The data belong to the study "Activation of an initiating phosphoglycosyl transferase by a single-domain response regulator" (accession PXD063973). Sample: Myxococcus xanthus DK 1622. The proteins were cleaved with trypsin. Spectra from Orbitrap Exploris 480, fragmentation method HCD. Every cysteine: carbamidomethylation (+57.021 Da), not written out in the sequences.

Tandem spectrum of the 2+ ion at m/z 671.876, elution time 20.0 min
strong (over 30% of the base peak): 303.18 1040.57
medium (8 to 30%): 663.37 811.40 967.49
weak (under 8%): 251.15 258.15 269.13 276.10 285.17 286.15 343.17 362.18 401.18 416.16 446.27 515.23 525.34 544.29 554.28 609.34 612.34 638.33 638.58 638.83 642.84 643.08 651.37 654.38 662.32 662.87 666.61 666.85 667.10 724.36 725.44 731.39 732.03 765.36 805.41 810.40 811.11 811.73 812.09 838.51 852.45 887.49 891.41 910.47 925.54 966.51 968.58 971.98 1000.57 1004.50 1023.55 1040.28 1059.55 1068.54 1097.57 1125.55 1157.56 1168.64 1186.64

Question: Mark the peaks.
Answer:
| m/z | ion |
|---|---|
| 303.18 | y2 +QR |
| 887.49 | y8 |
| 1000.57 | y9 +I |
| 1186.64 | y11 +GE |
| 343.17 | b3 +RGE |
| 612.34 | b6 +IGV |
| 725.44 | b7 +I |
| 838.51 | b8 +L |
| 925.54 | b9 +S |
| 1040.57 | b10 +D |
| 1168.64 | b11 +Q |
| 285.17 | y2-H2O |
| 286.15 | y2-NH3 |
| 401.18 | y3-NH3 |
| 1023.55 | b10-NH3 |
| 662.87 | p-H2O++ |
| 663.37 | p-NH3++ |

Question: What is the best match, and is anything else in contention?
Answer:
  RGEIGVILSDQR, probability 0.99

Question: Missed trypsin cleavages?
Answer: Missed cleavage count: 1; located after R1.

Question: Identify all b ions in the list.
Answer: b3, b6, b7, b8, b9, b10 and b11.